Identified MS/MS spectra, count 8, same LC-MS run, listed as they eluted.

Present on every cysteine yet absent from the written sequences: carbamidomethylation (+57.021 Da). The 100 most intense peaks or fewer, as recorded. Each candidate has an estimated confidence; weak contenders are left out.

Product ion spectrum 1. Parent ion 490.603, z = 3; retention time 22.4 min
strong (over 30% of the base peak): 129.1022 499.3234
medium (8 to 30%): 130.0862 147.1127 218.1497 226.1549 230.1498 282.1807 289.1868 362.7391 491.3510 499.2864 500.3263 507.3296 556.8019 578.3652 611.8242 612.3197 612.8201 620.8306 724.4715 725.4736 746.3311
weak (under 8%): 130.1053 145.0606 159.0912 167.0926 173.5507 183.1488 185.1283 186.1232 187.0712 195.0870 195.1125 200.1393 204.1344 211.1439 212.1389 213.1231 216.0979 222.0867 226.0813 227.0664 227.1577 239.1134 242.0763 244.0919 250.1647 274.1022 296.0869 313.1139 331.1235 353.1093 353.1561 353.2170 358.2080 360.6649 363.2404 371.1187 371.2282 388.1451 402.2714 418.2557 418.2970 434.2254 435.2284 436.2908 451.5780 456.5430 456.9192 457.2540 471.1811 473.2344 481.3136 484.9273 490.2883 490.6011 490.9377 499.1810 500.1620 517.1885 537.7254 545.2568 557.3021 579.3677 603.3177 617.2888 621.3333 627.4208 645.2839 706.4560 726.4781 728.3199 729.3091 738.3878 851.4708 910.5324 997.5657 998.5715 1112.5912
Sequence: TKQDSGEPKPLAAK
Match probability: 0.99
Runners-up: none in contention
Molecular formula: C63H108N18O22; Observed mass: 1468.787 Da
Explained peaks: 129.10 [y1-H2O]; 130.09 [y1-NH3]; 130.11 [y1-H2O iso1]; 145.06 [internal SG]; 147.11 [y1]; 183.15 [internal PL-CO]; 185.13 [internal LA]; 187.07 [internal GE]; 200.14 [y2-H2O]; 211.14 [internal PL]; 212.14 [b2-H2O]; 213.12 [b2-NH3]; 216.10 [internal QD-CO]; 218.15 [y2]; 226.15 [internal PK]; 227.16 [internal PK iso1]; 230.15 [b2]; 244.09 [internal QD]; 250.16 [y5^2+]; 274.10 [internal SGE]; 282.18 [internal PLA]; 289.19 [y3]; 313.11 [internal QDS-H2O]; 331.12 [internal QDS]; 353.22 [internal PLAA]; 358.21 [b3]; 362.74 [y7^2+]; 363.24 [y7^2+ iso1]; 388.15 [internal QDSG]; 402.27 [y4]; 418.26 [y8-H2O^2+]; 436.29 [internal PKPL]; 456.92 [y13^3+]; 457.25 [y13^3+ iso1]; 473.23 [b4]; 484.93 [p-NH3^3+]; 490.60 [p^3+]; 490.94 [p^3+ iso1]; 499.29 [y10^2+]; 499.32 [y5]; 500.33 [y5 iso1]; 507.33 [internal PKPLA]; 556.80 [y11^2+]; 557.30 [y11^2+ iso1]; 578.37 [internal PKPLAA]; 579.37 [internal PKPLAA iso1]; 611.82 [y12-H2O^2+]; 612.32 [y12-NH3^2+]; 612.82 [y12-NH3^2+ iso1]; 617.29 [b6]; 620.83 [y12^2+]; 621.33 [y12^2+ iso1]; 627.42 [y6]; 724.47 [y7]; 725.47 [y7 iso1]; 726.48 [y7 iso2]; 728.32 [b7-H2O]; 729.31 [b7-NH3]; 746.33 [b7]; 910.53 [y9]; 997.57 [y10]; 998.57 [y10 iso1]; 1112.59 [y11]

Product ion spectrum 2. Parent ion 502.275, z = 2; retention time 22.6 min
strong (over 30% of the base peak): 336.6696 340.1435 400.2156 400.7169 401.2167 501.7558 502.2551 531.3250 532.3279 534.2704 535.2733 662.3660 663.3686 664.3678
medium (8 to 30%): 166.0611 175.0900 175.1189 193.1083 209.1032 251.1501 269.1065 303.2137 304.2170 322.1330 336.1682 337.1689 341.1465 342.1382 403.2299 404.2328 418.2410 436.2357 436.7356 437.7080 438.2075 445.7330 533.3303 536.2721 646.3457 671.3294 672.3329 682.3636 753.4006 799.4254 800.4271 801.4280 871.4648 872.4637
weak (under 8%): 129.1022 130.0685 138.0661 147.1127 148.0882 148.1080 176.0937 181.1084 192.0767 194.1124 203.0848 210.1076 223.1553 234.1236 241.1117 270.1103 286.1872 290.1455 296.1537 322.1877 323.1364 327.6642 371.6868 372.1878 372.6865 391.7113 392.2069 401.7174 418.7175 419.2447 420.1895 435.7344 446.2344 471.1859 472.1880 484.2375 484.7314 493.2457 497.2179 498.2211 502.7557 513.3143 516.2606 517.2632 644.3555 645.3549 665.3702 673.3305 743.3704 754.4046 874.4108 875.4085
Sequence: LHAAGEIHR
Match probability: 0.90
Runners-up: none in contention
Molecular formula: C43H70N16O12; Observed mass: 1002.535 Da
Explained peaks: 175.12 [y1]; 223.16 [a2]; 251.15 [b2]; 290.15 [b6^2+]; 322.19 [b3]; 445.73 [y8^2+]; 446.23 [y8^2+ iso1]; 682.36 [y6]; 753.40 [y7]; 754.40 [y7 iso1]
Probable co-eluting peptide: MAHMIDRK [z=2] - 147.11 [y1]; 203.08 [b2]; 303.21 [y2]; 340.14 [b3]; 418.24 [y3]; 471.19 [b4]; 531.33 [y4]; 662.37 [y5]; 799.43 [y6]

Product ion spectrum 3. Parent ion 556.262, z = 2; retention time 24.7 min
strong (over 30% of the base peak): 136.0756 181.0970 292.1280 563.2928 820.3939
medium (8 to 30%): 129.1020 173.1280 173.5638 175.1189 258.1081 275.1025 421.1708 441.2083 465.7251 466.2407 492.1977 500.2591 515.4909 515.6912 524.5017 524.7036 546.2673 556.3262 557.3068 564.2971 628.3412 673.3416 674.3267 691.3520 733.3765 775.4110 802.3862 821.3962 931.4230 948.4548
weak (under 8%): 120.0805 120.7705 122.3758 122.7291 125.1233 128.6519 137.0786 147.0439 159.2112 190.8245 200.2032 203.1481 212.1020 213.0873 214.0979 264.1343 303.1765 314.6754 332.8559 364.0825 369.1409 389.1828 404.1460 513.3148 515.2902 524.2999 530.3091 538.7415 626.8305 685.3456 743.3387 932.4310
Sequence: YQEQPYQR
Match probability: 0.99
Runners-up: none in contention
Molecular formula: C49H70N14O16; Observed mass: 1110.509 Da
Explained peaks: 136.08 [imm Y]; 137.08 [imm Y iso1]; 175.12 [y1]; 258.11 [internal QE]; 264.13 [a2]; 275.10 [b2-NH3]; 292.13 [b2]; 303.18 [y2]; 389.18 [internal QPY]; 404.15 [b3-NH3]; 421.17 [b3]; 465.73 [y7-H2O^2+]; 466.24 [y3]; 546.27 [y4-NH3]; 563.29 [y4]; 564.30 [y4 iso1]; 674.33 [y5-NH3]; 691.35 [y5]; 802.39 [y6-H2O]; 820.39 [y6]; 821.40 [y6 iso1]; 931.42 [y7-NH3]; 932.43 [y7-NH3 iso1]; 948.45 [y7]

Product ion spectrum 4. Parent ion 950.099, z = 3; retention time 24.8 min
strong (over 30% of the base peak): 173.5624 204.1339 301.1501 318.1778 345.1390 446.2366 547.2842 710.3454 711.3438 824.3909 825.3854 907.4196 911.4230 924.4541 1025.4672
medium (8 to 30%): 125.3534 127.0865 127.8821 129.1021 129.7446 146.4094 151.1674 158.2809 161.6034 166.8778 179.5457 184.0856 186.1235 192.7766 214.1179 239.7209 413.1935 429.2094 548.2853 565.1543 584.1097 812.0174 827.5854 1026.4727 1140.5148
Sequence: GPDKQNANVTENVNNNNNSNYTQNGK
Match probability: 0.90
Runners-up: none in contention
Molecular formula: C113H178N40O47; Observed mass: 2847.275 Da
Explained peaks: 127.09 [a2]; 129.10 [y1-H2O]; 186.12 [y2-H2O]; 204.13 [y2]; 214.12 [internal NV]; 301.15 [y3-NH3]; 318.18 [y3]; 345.14 [internal TEN]; 413.19 [b8^2+]; 429.21 [y4-NH3]; 446.24 [y4]; 547.28 [y5]; 548.29 [y5 iso1]; 710.35 [y6]; 711.34 [y6 iso1]; 824.39 [y7]; 907.42 [b9-NH3]; 911.42 [y8]; 924.45 [b9]; 1025.47 [y9]; 1026.47 [y9 iso1]

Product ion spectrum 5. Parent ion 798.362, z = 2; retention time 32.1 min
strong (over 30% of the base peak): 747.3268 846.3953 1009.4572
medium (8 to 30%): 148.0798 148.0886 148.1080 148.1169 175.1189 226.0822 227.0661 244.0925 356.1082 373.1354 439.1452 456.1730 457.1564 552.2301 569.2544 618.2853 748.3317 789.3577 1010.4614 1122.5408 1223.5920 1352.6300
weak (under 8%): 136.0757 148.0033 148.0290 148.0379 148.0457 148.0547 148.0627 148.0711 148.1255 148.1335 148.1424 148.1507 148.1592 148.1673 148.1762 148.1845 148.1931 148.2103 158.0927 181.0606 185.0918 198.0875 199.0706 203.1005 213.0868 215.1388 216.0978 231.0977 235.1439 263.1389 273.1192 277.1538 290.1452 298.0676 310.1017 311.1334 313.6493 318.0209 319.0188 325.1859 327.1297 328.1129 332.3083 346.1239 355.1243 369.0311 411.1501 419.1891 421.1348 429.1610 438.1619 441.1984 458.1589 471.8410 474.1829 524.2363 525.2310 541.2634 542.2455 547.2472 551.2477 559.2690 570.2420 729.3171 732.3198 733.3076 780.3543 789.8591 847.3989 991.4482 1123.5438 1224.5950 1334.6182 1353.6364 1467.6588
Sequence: QDETLYVEAQEDR
Match probability: 0.99
Runners-up: none in contention
Molecular formula: C66H102N18O28; Observed mass: 1594.709 Da
Explained peaks: 136.08 [imm Y]; 158.09 [y1-NH3]; 175.12 [y1]; 203.10 [internal ET-CO]; 213.09 [internal ET-H2O]; 215.14 [internal TL]; 216.10 [a2]; 226.08 [b2-H2O]; 227.07 [b2-NH3]; 231.10 [internal ET]; 235.14 [internal YV-CO]; 244.09 [b2]; 263.14 [internal YV]; 273.12 [y2-NH3]; 277.15 [internal LY]; 290.15 [y2]; 328.11 [internal DET-H2O]; 346.12 [internal DET]; 355.12 [b3-H2O]; 356.11 [b3-NH3]; 373.14 [b3]; 419.19 [y3]; 456.17 [b4-H2O]; 457.16 [b4-NH3]; 458.16 [b4-NH3 iso1]; 474.18 [b4]; 547.25 [y4]; 569.25 [b5-H2O]; 570.24 [b5-NH3]; 618.29 [y5]; 729.32 [y6-H2O]; 732.32 [b6-H2O]; 733.31 [b6-NH3]; 747.33 [y6]; 748.33 [y6 iso1]; 789.36 [p-H2O^2+]; 789.86 [p-H2O^2+ iso1]; 846.40 [y7]; 847.40 [y7 iso1]; 991.45 [y8-H2O]; 1009.46 [y8]; 1010.46 [y8 iso1]; 1122.54 [y9]; 1123.54 [y9 iso1]; 1223.59 [y10]; 1224.60 [y10 iso1]; 1334.62 [y11-H2O]; 1352.63 [y11]; 1353.64 [y11 iso1]; 1467.66 [y12]

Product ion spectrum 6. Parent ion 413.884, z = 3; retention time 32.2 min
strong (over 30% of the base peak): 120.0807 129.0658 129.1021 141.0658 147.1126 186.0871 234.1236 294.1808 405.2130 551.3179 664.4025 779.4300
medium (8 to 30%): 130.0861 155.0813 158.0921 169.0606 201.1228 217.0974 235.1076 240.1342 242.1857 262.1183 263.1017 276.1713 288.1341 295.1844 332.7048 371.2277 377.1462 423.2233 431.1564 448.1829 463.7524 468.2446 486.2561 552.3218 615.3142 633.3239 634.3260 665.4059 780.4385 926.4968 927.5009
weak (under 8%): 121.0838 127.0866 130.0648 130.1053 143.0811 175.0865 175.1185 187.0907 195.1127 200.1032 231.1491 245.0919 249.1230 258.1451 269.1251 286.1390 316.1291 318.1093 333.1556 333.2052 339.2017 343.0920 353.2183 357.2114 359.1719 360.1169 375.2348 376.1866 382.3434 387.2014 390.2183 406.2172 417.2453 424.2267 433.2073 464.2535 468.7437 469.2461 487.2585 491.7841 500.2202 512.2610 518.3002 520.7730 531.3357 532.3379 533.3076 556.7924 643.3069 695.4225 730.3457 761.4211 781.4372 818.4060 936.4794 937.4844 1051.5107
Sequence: GAANFDIKEFK
Match probability: 0.99
Runners-up: none in contention
Molecular formula: C57H86N14O17; Observed mass: 1238.630 Da
Explained peaks: 120.08 [imm F]; 121.08 [imm F iso1]; 129.07 [b2]; 129.10 [y1-H2O]; 130.09 [y1-NH3]; 130.11 [y1-H2O iso1]; 143.08 [internal AA]; 147.11 [y1]; 158.09 [internal AN-CO]; 186.09 [internal AN]; 187.09 [internal AN iso1]; 200.10 [b3]; 234.12 [internal NF-CO]; 235.11 [internal FD-CO]; 240.13 [internal KE-H2O]; 242.19 [internal IK]; 258.15 [internal KE]; 262.12 [internal NF]; 263.10 [internal FD]; 276.17 [y2-H2O]; 294.18 [y2]; 295.18 [y2 iso1]; 332.70 [y5^2+]; 333.16 [internal ANF]; 333.21 [y5^2+ iso1]; 353.22 [internal IKE-H2O]; 357.21 [internal DIK]; 371.23 [internal IKE]; 376.19 [internal FDI]; 377.15 [internal NFD]; 390.22 [y6^2+]; 405.21 [y3-H2O]; 406.22 [y3-H2O iso1]; 423.22 [y3]; 424.23 [y3 iso1]; 448.18 [internal ANFD]; 463.75 [y7^2+]; 464.25 [y7^2+ iso1]; 486.26 [internal DIKE]; 487.26 [internal DIKE iso1]; 512.26 [y8-NH3^2+]; 518.30 [internal IKEF]; 520.77 [y8^2+]; 533.31 [y4-H2O]; 551.32 [y4]; 552.32 [y4 iso1]; 664.40 [y5]; 665.41 [y5 iso1]; 761.42 [y6-H2O]; 779.43 [y6]; 780.44 [y6 iso1]; 781.44 [y6 iso2]; 926.50 [y7]; 927.50 [y7 iso1]

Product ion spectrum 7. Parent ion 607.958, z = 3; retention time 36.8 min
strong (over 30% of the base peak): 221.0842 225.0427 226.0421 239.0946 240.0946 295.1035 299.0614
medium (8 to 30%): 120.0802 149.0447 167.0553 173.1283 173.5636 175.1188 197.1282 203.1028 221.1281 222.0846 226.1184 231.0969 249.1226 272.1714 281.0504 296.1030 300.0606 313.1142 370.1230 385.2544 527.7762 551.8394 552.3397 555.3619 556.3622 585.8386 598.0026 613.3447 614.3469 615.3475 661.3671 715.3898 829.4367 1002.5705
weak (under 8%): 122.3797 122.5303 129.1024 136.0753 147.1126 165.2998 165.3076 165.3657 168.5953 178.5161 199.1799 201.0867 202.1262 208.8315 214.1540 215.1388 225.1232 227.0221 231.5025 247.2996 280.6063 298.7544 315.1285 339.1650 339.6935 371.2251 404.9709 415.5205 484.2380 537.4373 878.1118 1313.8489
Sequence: TFTMTGEPQNCGILPR
Match probability: 0.90
Runners-up: none in contention
Molecular formula: C77H124N22O25S2; Observed mass: 1820.852 Da
Explained peaks: 120.08 [imm F]; 175.12 [y1]; 221.13 [a2]; 249.12 [b2]; 272.17 [y2]; 385.25 [y3]; 527.78 [y9^2+]; 555.36 [y5]; 556.36 [y5 iso1]; 715.39 [y6]; 829.44 [y7]

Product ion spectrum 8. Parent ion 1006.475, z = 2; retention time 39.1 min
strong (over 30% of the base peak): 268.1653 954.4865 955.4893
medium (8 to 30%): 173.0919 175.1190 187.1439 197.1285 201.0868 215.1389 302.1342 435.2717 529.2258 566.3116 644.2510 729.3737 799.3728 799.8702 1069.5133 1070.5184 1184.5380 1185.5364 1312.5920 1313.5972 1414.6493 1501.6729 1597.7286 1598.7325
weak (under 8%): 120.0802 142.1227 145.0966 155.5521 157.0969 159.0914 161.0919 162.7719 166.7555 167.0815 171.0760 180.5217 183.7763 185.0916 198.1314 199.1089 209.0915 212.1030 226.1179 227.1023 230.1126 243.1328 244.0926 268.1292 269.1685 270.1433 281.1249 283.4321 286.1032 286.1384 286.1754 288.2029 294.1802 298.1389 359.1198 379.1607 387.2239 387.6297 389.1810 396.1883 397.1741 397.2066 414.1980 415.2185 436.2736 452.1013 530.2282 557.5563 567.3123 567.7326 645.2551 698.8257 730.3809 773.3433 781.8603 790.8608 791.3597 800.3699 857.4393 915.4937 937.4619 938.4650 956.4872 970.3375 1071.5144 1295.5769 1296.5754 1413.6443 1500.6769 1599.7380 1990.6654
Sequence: ITAEPSTQDDPQYMFLR
Match probability: 0.99
Runners-up: none in contention
Molecular formula: C88H134N22O30S; Observed mass: 2010.935 Da
Explained peaks: 120.08 [imm F]; 145.10 [internal TA-CO]; 157.10 [internal PS-CO]; 167.08 [internal PS-H2O]; 173.09 [internal TA]; 175.12 [y1]; 185.09 [internal PS]; 187.14 [a2]; 197.13 [b2-H2O]; 198.13 [b2-H2O iso1]; 199.11 [internal EP-CO]; 201.09 [internal AE]; 209.09 [internal EP-H2O]; 212.10 [internal TQ-H2O]; 215.14 [b2]; 226.12 [internal PQ]; 227.10 [internal EP]; 230.11 [internal TQ]; 244.09 [internal QD]; 268.13 [internal PST-H2O]; 268.17 [b3-H2O]; 269.17 [b3-H2O iso1]; 286.14 [internal PST]; 286.18 [b3]; 288.20 [y2]; 298.14 [internal AEP]; 302.13 [internal TAE]; 359.12 [internal QDD]; 387.22 [a4]; 389.18 [internal PQY]; 397.21 [b4-H2O]; 414.20 [internal PSTQ]; 415.22 [b4]; 435.27 [y3]; 436.27 [y3 iso1]; 529.23 [internal PSTQD]; 530.23 [internal PSTQD iso1]; 566.31 [y4]; 567.31 [y4 iso1]; 644.25 [internal PSTQDD]; 645.26 [internal PSTQDD iso1]; 729.37 [y5]; 730.38 [y5 iso1]; 790.86 [y13-NH3^2+]; 791.36 [y13-NH3^2+ iso1]; 799.37 [y13^2+]; 799.87 [y13^2+ iso1]; 800.37 [y13^2+ iso2]; 857.44 [y6]; 937.46 [y7-NH3]; 938.47 [y7-NH3 iso1]; 954.49 [y7]; 955.49 [y7 iso1]; 956.49 [y7 iso2]; 1069.51 [y8]; 1070.52 [y8 iso1]; 1071.51 [y8 iso2]; 1184.54 [y9]; 1185.54 [y9 iso1]; 1295.58 [y10-NH3]; 1296.58 [y10-NH3 iso1]; 1312.59 [y10]; 1313.60 [y10 iso1]; 1413.64 [y11]; 1500.68 [y12]; 1501.67 [y12 iso1]; 1597.73 [y13]; 1598.73 [y13 iso1]; 1599.74 [y13 iso2]

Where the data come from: The digesting enzyme was trypsin. Instrument used: Orbitrap Fusion.